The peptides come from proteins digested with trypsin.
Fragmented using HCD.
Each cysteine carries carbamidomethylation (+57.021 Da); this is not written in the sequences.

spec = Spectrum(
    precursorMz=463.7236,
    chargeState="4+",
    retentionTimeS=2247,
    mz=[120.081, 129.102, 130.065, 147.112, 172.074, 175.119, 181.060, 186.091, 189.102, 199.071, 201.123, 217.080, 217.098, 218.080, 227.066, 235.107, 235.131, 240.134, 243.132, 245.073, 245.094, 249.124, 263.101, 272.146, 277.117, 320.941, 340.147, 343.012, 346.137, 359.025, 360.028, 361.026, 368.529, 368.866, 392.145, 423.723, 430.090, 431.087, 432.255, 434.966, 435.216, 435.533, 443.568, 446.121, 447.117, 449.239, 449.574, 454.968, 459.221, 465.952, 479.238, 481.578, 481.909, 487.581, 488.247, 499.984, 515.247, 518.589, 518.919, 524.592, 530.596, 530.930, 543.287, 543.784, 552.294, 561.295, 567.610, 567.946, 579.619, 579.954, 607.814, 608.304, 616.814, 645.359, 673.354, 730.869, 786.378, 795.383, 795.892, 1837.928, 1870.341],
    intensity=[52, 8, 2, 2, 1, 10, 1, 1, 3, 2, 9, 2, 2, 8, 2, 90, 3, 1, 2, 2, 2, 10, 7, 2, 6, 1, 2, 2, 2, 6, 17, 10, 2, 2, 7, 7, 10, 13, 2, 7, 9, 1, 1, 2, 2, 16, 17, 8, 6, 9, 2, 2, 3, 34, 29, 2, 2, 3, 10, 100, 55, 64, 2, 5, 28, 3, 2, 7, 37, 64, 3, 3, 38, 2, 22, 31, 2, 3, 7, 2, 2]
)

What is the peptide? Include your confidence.
N[+0.9840]FEDLEKEREEKER (very high)

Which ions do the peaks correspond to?
imm. F = 120.08 | y1 = 175.12 | a2 = 235.11 | LE internal = 243.13 | b2-H2O = 245.09 | FE-CO internal = 249.12 | b2 = 263.10 | y4-H2O++ = 272.15 | FE internal = 277.12 | y8+++ = 368.53 | y8+++ M+1 = 368.87 | b3 = 392.15 | y6++ = 423.72 | y3 = 432.26 | y13++++ = 434.97 | y13++++ M+1 = 435.22 | y10+++ = 449.24 | y10+++ M+1 = 449.57 | precursor-H2O++++ = 459.22 | y7-H2O++ = 479.24 | y11+++ = 487.58 | y7++ = 488.25 | y12+++ = 530.60 | y12+++ M+1 = 530.93 | y4-H2O = 543.29 | y8-NH3++ = 543.78 | y8++ = 552.29 | y4 = 561.30 | y13+++ = 579.62 | y13+++ M+1 = 579.95 | y9-H2O++ = 607.81 | y9-NH3++ = 608.30 | y9++ = 616.81 | y10++ = 673.35 | y11++ = 730.87 | y12-H2O++ = 786.38 | y12++ = 795.38